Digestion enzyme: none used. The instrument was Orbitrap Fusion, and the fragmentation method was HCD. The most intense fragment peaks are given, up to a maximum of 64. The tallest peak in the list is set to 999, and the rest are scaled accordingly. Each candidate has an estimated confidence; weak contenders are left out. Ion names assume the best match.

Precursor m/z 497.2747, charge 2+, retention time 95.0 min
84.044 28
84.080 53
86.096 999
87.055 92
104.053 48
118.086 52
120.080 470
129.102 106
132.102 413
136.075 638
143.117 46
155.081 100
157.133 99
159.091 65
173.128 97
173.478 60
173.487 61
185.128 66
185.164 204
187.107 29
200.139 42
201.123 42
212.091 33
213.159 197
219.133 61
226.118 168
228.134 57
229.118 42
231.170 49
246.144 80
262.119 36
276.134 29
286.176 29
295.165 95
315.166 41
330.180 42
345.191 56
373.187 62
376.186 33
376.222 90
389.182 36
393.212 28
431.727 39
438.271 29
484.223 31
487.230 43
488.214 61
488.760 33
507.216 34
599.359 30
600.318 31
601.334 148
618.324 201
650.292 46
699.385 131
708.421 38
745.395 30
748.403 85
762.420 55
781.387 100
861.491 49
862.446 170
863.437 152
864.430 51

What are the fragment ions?
132.10 = y1, 246.14 = y2, 393.21 = y3, 618.32 = y6, 781.39 = y7, 213.16 = b2, 376.22 = b3, 601.33 = b6, 748.40 = b7, 862.45 = b8, 228.13 = y2-18, 229.12 = y2-17, 376.19 = y3-17, 185.16 = a2, 488.76 = precursor-17(2+), 155.08 = internal-PG, 226.12 = internal-PGA, 262.12 = internal-FN, 276.13 = internal-GAF, 373.19 = internal-PGAF, 389.18 = internal-YPGA, 487.23 = internal-PGAFN, 86.10 = immonium L/I, 87.06 = immonium N, 120.08 = immonium F, 136.08 = immonium Y

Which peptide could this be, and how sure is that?
  LVYPGAFNL (prob. 0.99)

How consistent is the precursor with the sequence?
Calculation gives m/z 497.2738, hence an error of +1.7 ppm.

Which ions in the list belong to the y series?
y1, y2, y3, y6 and y7.

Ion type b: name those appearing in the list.
b2, b3, b6, b7 and b8.